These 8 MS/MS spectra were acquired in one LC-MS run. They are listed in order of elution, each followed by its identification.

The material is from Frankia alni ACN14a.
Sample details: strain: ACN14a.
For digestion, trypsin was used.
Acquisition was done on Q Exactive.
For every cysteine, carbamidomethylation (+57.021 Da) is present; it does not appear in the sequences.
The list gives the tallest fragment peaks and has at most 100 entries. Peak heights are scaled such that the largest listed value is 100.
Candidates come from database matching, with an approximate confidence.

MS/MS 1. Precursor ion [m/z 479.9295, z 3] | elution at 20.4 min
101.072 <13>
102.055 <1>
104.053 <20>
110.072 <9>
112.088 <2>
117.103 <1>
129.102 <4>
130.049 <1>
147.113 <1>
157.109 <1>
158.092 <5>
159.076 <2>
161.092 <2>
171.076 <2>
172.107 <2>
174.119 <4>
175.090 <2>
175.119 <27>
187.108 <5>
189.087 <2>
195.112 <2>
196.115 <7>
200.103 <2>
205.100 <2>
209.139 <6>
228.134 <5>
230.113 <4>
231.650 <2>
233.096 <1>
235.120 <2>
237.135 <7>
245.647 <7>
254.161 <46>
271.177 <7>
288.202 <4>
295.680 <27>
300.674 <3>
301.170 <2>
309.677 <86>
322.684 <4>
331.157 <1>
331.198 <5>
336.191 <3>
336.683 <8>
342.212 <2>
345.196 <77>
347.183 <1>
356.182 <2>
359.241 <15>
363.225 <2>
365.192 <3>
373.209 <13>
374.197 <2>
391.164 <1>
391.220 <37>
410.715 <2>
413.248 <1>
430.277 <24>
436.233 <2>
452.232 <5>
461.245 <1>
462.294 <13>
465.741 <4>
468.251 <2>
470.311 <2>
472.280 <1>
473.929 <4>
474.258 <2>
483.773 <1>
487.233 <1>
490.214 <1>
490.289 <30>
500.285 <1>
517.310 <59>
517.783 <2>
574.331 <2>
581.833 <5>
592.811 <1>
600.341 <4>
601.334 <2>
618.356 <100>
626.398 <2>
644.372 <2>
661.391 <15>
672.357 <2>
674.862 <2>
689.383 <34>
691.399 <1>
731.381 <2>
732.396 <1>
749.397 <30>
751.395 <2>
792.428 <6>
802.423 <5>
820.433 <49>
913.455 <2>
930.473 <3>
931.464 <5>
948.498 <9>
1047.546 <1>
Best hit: RPHVQAMTSAALR, very high
Fragment assignments: {"101.072": "imm(Q)", "104.053": "imm(M)", "110.072": "imm(H)", "112.088": "imm(R-NH3)", "157.109": "y1-H2O", "158.092": "y1-NH3", "159.076": "SA internal", "161.092": "TS-CO internal", "171.076": "TS-H2O internal", "172.107": "QA-CO internal", "175.119": "y1", "187.108": "b3-H2O^2", "189.087": "TS internal", "196.115": "b3^2", "200.103": "QA internal", "205.100": "MT-CO internal", "228.134": "VQ internal", "230.113": "SAA internal", "233.096": "MT internal", "235.120": "PH internal", "237.135": "b2-NH3", "245.647": "b4^2", "254.161": "b2", "271.177": "y2-NH3", "288.202": "y2", "300.674": "b5-H2O^2", "301.170": "b5-NH3^2", "309.677": "b5^2", "336.191": "b6-H2O^2", "336.683": "b6-NH3^2", "342.212": "y3-NH3", "345.196": "b6^2", "359.241": "y3", "363.225": "a3", "365.192": "HVQ internal", "373.209": "b3-H2O", "374.197": "b3-NH3", "391.164": "AMTS internal", "391.220": "b3", "410.715": "b7^2", "413.248": "y4-NH3", "430.277": "y4", "436.233": "HVQA internal", "452.232": "b8-H2O^2", "461.245": "b8^2", "462.294": "a4", "465.741": "y9-H2O^2", "472.280": "b4-H2O", "473.929": "parent-H2O^3", "474.258": "parent-NH3^3", "490.289": "b4", "500.285": "y5-NH3", "517.310": "y5", "592.811": "y11^2", "600.341": "b5-H2O", "601.334": "y6-NH3", "618.356": "b5", "661.391": "a6", "672.357": "b6-NH3", "689.383": "b6", "731.381": "y7-H2O", "749.397": "y7", "792.428": "a7", "802.423": "b7-H2O", "820.433": "b7", "930.473": "y9-H2O", "931.464": "y9-NH3", "948.498": "y9", "1047.546": "y10"}

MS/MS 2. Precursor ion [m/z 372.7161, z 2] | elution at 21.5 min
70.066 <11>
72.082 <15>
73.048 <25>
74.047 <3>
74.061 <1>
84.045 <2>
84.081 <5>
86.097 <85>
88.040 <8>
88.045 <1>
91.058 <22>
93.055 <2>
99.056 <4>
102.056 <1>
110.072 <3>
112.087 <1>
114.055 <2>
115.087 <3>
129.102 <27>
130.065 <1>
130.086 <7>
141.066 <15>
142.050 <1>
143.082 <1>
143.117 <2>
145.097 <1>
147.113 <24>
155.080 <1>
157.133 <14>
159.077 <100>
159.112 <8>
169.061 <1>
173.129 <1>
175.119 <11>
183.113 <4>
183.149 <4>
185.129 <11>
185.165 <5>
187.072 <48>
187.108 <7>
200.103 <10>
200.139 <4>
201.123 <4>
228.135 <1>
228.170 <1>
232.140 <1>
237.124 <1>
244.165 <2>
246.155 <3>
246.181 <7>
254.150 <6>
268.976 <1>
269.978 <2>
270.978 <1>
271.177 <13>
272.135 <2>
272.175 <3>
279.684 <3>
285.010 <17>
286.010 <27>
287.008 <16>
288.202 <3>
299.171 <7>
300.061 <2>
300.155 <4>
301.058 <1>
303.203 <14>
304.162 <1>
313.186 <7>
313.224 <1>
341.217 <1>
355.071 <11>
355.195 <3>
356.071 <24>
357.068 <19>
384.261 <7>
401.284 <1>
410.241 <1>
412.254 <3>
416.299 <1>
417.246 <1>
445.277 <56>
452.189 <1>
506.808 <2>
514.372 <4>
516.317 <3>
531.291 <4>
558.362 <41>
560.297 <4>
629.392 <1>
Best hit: DALAAGVK, very high
Fragment assignments: {"72.082": "imm(V)", "84.081": "imm(K-NH3)", "86.097": "imm(L/I)", "88.040": "a1", "115.087": "AA-CO internal", "129.102": "y1-H2O", "130.086": "y1-NH3", "143.082": "AA internal", "147.113": "y1", "157.133": "AL-CO internal", "159.077": "a2", "169.061": "b2-H2O", "185.129": "AL internal", "187.072": "b2", "200.103": "AAG internal", "228.135": "AGV internal", "228.170": "y2-H2O", "246.181": "y2", "279.684": "y6^2", "299.171": "AAGV internal", "300.155": "b3", "303.203": "y3", "313.186": "LAAG internal", "445.277": "y5", "558.362": "y6"}

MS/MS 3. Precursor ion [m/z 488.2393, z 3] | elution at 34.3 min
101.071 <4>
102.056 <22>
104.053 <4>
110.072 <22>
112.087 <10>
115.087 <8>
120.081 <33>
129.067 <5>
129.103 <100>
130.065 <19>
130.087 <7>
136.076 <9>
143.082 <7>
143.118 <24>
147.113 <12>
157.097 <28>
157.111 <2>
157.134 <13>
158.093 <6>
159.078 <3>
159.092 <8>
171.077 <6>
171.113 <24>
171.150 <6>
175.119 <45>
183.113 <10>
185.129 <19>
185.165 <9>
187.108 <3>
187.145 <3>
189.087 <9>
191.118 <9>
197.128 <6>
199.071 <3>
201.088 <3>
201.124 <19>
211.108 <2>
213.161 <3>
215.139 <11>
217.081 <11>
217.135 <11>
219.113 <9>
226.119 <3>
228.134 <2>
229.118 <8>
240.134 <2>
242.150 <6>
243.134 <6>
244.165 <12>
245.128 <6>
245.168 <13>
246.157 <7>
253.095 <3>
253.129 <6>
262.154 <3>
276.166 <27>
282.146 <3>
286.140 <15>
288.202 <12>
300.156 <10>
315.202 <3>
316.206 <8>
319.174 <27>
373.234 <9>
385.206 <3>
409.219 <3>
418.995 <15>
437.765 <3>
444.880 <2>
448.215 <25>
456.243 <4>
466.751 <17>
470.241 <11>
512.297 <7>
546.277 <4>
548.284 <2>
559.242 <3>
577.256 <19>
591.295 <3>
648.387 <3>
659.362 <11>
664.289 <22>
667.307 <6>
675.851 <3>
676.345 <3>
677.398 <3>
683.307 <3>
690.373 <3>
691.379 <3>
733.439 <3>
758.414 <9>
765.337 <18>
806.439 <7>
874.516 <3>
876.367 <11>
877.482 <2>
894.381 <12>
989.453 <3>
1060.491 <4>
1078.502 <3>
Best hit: GVEVALETSEEGSR, very high
Fragment assignments: {"102.056": "imm(E)", "112.087": "imm(R-NH3)", "129.103": "a2", "157.097": "b2", "158.093": "y1-NH3", "175.119": "y1", "245.128": "y2-NH3", "262.154": "y2", "282.146": "EVA-H2O internal", "286.140": "b3", "300.156": "EVA internal", "319.174": "y3", "385.206": "b4", "448.215": "y4", "456.243": "b5", "559.242": "y5-H2O", "577.256": "y5", "664.289": "y6", "765.337": "y7", "876.367": "y8-H2O", "894.381": "y8", "989.453": "y9-H2O", "1060.491": "y10-H2O", "1078.502": "y10"}

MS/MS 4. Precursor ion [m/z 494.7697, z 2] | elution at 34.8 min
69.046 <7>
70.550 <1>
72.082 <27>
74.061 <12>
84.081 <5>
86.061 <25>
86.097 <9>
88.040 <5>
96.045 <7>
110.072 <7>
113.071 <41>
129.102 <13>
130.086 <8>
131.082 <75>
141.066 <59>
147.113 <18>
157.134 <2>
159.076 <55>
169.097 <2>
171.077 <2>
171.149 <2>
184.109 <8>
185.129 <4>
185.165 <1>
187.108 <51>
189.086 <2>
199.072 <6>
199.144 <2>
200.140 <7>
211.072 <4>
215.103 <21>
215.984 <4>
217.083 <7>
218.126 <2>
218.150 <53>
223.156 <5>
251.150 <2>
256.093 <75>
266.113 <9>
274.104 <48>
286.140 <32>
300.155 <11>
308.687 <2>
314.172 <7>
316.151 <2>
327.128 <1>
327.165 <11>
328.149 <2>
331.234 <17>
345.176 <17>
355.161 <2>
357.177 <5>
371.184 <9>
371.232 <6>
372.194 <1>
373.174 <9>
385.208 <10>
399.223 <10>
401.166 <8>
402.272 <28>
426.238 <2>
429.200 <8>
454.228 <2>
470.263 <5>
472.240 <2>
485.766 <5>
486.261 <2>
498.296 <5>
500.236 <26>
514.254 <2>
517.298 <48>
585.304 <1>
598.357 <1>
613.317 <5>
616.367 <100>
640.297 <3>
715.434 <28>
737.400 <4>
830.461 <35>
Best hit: GTDVVDAIAK, very high
Fragment assignments: {"72.082": "imm(V)", "74.061": "imm(T)", "84.081": "imm(K-NH3)", "86.097": "imm(L/I)", "88.040": "imm(D)", "129.102": "y1-H2O", "130.086": "y1-NH3", "131.082": "a2", "141.066": "b2-H2O", "147.113": "y1", "157.134": "AI-CO internal", "159.076": "b2", "171.149": "VV-CO internal", "185.129": "AI internal", "187.108": "DV-CO internal", "189.086": "TD-CO internal", "199.072": "TD-H2O internal", "199.144": "VV internal", "200.140": "y2-H2O", "215.103": "DV internal", "217.083": "TD internal", "218.150": "y2", "256.093": "b3-H2O", "274.104": "b3", "286.140": "VDA internal", "300.155": "DAI internal", "308.687": "y6^2", "314.172": "DVV internal", "316.151": "TDV internal", "331.234": "y3", "345.176": "a4", "355.161": "b4-H2O", "373.174": "b4", "385.208": "VVDA internal", "399.223": "VDAI internal", "402.272": "y4", "429.200": "DVVD internal", "454.228": "b5-H2O", "472.240": "b5", "485.766": "parent-H2O^2", "486.261": "parent-NH3^2", "517.298": "y5", "598.357": "y6-H2O", "616.367": "y6", "640.297": "b7-H2O", "715.434": "y7", "830.461": "y8"}

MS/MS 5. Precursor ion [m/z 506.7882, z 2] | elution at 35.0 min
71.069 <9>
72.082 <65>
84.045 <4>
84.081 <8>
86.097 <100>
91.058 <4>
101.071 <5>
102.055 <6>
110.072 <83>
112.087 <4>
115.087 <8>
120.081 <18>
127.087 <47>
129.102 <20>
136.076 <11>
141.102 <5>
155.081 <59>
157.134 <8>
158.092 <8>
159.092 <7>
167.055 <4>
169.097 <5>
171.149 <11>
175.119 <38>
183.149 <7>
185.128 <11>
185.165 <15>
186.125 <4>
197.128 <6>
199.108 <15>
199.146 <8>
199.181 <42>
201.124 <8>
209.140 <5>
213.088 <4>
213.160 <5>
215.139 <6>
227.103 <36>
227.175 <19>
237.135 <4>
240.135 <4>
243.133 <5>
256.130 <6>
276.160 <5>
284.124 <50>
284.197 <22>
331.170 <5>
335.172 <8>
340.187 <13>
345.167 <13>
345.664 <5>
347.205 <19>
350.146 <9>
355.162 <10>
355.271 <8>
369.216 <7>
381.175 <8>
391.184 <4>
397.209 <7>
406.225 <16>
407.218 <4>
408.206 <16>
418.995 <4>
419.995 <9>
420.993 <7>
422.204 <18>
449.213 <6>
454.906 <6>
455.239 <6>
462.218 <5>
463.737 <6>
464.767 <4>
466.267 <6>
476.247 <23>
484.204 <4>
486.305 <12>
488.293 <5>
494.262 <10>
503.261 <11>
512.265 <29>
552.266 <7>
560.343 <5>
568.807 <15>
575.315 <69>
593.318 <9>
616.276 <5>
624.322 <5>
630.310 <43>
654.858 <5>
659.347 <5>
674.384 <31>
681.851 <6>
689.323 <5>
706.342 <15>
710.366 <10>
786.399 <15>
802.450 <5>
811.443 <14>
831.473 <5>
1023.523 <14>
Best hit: LLGVPAADEK, very high
Fragment assignments: {"72.082": "imm(V)", "84.045": "imm(E-H2O)", "84.081": "imm(K-NH3)", "86.097": "imm(L/I)", "102.055": "imm(E)", "129.102": "y1-H2O", "199.181": "a2", "227.175": "b2", "240.135": "PAA internal", "284.197": "b3", "355.162": "PAAD internal", "391.184": "y3", "462.218": "y4", "484.204": "PAADE internal", "630.310": "y6", "786.399": "y8"}

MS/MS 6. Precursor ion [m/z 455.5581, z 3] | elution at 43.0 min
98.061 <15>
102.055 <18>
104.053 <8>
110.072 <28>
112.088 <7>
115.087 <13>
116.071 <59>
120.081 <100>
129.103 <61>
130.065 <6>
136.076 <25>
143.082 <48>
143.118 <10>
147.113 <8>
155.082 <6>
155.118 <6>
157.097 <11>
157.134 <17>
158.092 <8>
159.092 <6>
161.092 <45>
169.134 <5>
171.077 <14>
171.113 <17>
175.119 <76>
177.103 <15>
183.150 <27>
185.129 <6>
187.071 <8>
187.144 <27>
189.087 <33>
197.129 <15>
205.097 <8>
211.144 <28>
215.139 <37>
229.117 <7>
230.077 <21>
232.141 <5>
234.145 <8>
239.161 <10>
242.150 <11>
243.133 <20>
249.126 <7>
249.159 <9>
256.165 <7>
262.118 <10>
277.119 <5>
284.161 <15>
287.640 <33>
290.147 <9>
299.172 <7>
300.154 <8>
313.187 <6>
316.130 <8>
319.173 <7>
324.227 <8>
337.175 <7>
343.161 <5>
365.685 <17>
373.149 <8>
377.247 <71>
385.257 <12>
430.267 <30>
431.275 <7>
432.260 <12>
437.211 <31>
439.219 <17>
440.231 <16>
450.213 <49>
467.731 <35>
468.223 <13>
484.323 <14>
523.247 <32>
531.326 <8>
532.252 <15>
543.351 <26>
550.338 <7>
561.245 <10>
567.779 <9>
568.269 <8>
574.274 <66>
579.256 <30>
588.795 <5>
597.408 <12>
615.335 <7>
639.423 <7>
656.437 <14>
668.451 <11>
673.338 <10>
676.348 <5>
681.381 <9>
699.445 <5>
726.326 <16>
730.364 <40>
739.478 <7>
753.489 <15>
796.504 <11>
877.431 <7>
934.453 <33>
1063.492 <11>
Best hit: STLEGFGVHFDR, very high
Fragment assignments: {"102.055": "imm(E)", "110.072": "imm(H)", "112.088": "imm(R-NH3)", "120.081": "imm(F)", "158.092": "y1-NH3", "161.092": "a2", "171.077": "b2-H2O", "175.119": "y1", "189.087": "b2", "262.118": "GFG internal", "284.161": "b3-H2O", "287.640": "y4^2", "290.147": "y2", "300.154": "LEG internal", "337.175": "y5^2", "365.685": "y6^2", "437.211": "y3", "439.219": "y7^2", "467.731": "y8^2", "523.247": "y9-H2O^2", "532.252": "y9^2", "574.274": "y4", "588.795": "y10^2", "673.338": "y5", "730.364": "y6", "877.431": "y7", "934.453": "y8", "1063.492": "y9"}
Probably co-isolated: GVPLLPVSK [z=2] - y1 147.113, b2 157.097, y2 234.145, y4 430.267, y5 543.351, y6 656.437, y7 753.489

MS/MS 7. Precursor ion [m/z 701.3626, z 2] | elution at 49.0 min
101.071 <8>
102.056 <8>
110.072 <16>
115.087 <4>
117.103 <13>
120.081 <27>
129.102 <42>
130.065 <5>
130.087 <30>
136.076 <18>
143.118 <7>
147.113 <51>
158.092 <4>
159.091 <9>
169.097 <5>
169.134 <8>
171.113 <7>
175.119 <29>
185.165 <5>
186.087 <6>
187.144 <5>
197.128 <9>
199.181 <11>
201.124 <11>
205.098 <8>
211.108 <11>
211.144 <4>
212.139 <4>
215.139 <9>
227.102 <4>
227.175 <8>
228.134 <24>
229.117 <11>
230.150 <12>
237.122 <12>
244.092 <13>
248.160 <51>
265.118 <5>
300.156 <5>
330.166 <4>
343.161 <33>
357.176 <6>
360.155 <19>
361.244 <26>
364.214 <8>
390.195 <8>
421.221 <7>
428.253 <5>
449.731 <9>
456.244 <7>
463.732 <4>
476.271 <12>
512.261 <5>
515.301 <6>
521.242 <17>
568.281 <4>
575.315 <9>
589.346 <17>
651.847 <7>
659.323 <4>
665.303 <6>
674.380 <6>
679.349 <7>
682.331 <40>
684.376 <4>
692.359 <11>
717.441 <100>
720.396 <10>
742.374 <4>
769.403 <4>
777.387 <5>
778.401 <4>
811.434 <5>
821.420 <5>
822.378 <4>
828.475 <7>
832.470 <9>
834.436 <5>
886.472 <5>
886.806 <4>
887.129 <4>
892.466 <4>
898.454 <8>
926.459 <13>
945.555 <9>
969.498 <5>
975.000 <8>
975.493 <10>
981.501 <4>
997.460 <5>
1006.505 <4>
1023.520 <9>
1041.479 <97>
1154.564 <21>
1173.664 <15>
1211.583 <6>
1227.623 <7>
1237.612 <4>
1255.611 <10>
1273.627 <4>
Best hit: TYRFNPFDLTK, very high
Fragment assignments: {"120.081": "imm(F)", "129.102": "y1-H2O", "130.087": "y1-NH3", "136.076": "imm(Y)", "147.113": "y1", "187.144": "LT-CO internal", "197.128": "LT-H2O internal", "201.124": "DL-CO internal", "215.139": "LT internal", "229.117": "DL internal", "230.150": "y2-H2O", "237.122": "a2", "248.160": "y2", "265.118": "b2", "330.166": "DLT internal", "360.155": "PFD internal", "361.244": "y3", "390.195": "b6^2", "421.221": "b3", "463.732": "b7^2", "476.271": "y4", "521.242": "b8^2", "665.303": "b5-NH3", "682.331": "b5", "692.359": "parent-H2O^2", "720.396": "y6", "834.436": "y7", "898.454": "a7", "926.459": "b7", "981.501": "y8", "1041.479": "b8", "1154.564": "b9", "1227.623": "a10", "1255.611": "b10"}
Probably co-isolated: VQDLLDPGIFRK [z=2] - b2 228.134, b3 343.161, b4 456.244, y6 717.441, y7 832.470, y8 945.555, y10 1173.664

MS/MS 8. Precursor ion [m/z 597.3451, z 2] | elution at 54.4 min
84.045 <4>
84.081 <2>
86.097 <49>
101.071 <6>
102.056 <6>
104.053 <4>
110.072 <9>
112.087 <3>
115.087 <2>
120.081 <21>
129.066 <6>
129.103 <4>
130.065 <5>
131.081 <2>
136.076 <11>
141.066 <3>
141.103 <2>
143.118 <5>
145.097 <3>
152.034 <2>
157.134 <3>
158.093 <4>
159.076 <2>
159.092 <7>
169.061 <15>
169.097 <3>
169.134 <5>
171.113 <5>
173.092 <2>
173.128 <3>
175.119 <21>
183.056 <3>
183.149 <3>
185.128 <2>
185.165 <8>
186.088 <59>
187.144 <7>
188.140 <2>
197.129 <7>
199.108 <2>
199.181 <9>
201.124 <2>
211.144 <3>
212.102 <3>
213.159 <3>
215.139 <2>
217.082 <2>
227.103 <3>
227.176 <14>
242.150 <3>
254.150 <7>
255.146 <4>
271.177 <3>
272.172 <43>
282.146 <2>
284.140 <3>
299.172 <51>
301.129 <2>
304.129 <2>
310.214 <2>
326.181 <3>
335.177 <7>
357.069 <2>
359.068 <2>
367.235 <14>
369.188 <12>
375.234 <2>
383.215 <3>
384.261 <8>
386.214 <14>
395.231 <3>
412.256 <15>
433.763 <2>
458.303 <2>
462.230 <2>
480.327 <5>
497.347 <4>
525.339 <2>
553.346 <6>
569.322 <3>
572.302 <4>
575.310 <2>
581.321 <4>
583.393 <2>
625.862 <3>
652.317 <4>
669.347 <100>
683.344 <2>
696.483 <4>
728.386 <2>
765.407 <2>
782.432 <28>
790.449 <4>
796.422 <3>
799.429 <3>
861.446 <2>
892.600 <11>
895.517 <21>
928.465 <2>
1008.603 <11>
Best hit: GQLLLPWPNR, very high
Fragment assignments: {"84.045": "imm(Q-NH3)", "86.097": "imm(L/I)", "101.071": "imm(Q)", "112.087": "imm(R-NH3)", "158.093": "a2", "159.092": "imm(W)", "169.061": "b2-NH3", "175.119": "y1", "183.149": "LP-CO internal", "186.088": "b2", "199.181": "LL-CO internal", "211.144": "LP internal", "212.102": "PN internal", "227.176": "LL internal", "242.150": "QL internal", "271.177": "a3", "282.146": "b3-NH3", "284.140": "PW internal", "299.172": "b3", "335.177": "y5^2", "369.188": "y3-NH3", "384.261": "a4", "386.214": "y3", "395.231": "b4-NH3", "412.256": "b4", "497.347": "a5", "525.339": "b5", "652.317": "y5-NH3", "669.347": "y5", "765.407": "y6-NH3", "782.432": "y6", "895.517": "y7", "1008.603": "y8"}